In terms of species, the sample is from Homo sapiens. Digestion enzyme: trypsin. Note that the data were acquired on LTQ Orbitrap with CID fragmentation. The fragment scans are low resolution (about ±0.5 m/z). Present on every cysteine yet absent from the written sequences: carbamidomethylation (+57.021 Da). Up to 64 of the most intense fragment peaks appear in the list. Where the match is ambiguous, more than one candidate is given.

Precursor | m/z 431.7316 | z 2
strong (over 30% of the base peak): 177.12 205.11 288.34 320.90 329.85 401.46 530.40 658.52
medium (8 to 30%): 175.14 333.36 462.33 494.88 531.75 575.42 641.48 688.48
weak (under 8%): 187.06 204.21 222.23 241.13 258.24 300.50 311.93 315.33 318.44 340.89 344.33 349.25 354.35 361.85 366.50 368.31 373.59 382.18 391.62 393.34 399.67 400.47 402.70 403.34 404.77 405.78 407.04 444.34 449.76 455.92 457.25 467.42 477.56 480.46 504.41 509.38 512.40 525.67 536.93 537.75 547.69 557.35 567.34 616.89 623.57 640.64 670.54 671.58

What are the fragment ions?
| m/z | ion |
|---|---|
| 175.14 | y(1) |
| 288.34 | y(2) |
| 401.46 | y(3) |
| 530.40 | y(4) |
| 658.52 | y(5) |
| 329.85 | y(5)^2 |
| 403.34 | y(6)^2 |
| 205.11 | b(2) |
| 333.36 | b(3) |
| 462.33 | b(4) |
| 575.42 | b(5) |
| 688.48 | b(6) |
| 641.48 | y(5)-17 |
| 315.33 | b(3)-18 |
| 557.35 | b(5)-18 |
| 670.54 | b(6)-18 |
| 177.12 | a(2) |
| 671.58 | b(6)-18 13C |

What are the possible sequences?
GFQELLR (very strong, 99%)

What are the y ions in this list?
y1, y2, y3, y4, y5 and y6.

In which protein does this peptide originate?
Alpha-1-antitrypsin (SERPINA1, P01009), residues 119 to 125.

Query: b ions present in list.
b2, b3, b4, b5 and b6.

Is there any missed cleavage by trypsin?
No missed sites.